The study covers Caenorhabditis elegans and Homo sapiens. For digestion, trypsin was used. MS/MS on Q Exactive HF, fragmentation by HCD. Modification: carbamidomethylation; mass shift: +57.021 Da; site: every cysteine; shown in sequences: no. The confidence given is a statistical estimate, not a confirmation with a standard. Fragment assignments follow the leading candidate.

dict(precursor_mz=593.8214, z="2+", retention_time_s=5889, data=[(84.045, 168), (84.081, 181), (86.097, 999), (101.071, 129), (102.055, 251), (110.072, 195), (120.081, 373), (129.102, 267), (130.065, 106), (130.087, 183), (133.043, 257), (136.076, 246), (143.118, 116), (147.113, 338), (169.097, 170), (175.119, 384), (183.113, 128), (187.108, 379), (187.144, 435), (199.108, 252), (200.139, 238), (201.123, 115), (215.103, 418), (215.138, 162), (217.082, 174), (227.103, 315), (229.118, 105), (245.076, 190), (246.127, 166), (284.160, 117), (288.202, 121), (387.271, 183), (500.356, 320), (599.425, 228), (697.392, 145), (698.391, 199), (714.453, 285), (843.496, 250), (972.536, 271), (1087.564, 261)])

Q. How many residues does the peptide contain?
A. Length: 10 residues.

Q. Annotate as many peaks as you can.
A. 175.119 = y1 +R | 288.202 = y2 +L | 387.271 = y3 +V | 500.356 = y4 +I | 599.425 = y5 +V | 714.453 = y6 +D | 843.496 = y7 +E | 972.536 = y8 +E | 1087.564 = y9 +D | 215.103 = b2 +VD | 187.108 = a2 | 217.082 = internal DE-CO | 245.076 = internal DE | 84.045 = Imm-E-H2O | 86.097 = Imm-L/I | 102.055 = Imm-E

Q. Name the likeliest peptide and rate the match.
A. VDEEDVIVLR, probability 99%

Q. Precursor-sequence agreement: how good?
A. Theoretical m/z 593.8193; mass error +3.5 ppm.

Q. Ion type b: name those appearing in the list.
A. b2.

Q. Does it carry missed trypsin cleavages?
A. No.